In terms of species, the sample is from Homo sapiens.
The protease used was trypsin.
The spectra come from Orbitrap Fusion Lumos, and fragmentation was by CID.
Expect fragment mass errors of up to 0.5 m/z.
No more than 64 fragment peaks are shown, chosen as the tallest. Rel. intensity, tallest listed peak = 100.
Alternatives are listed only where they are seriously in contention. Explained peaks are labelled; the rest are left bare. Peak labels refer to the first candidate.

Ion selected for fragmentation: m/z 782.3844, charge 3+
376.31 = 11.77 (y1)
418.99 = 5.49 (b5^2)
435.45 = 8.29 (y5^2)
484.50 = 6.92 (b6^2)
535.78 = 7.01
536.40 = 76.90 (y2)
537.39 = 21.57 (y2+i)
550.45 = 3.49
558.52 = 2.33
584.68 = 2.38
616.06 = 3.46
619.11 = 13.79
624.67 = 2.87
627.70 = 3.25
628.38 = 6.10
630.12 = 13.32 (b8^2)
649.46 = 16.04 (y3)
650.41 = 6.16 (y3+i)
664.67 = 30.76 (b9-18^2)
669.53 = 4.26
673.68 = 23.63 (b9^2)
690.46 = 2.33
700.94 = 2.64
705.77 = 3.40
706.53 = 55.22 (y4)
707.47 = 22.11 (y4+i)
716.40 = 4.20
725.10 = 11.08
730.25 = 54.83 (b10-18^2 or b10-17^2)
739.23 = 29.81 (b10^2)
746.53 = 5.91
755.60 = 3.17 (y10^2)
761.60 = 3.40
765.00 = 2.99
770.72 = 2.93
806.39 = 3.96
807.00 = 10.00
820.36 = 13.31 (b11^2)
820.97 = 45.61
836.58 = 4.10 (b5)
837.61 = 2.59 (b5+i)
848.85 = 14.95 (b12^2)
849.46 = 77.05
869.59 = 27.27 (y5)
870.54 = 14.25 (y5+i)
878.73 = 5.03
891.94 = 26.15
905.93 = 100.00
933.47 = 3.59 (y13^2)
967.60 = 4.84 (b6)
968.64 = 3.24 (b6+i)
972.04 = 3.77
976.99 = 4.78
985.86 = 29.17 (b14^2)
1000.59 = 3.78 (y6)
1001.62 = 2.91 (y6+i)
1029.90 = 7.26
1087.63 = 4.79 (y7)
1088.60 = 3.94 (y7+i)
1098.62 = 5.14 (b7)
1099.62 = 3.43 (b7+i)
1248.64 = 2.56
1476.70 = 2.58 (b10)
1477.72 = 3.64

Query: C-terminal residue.
Lysine, K.

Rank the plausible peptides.
(tmt)-HLDQIMMC(cam)SMYGIC(cam)K(tmt) (very high, 99%)

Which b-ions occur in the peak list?
b5, b6, b7, b8, b9, b10, b11, b12 and b14.

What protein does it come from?
Retinoblastoma-associated protein (RB1, P06400), residues 699 to 713.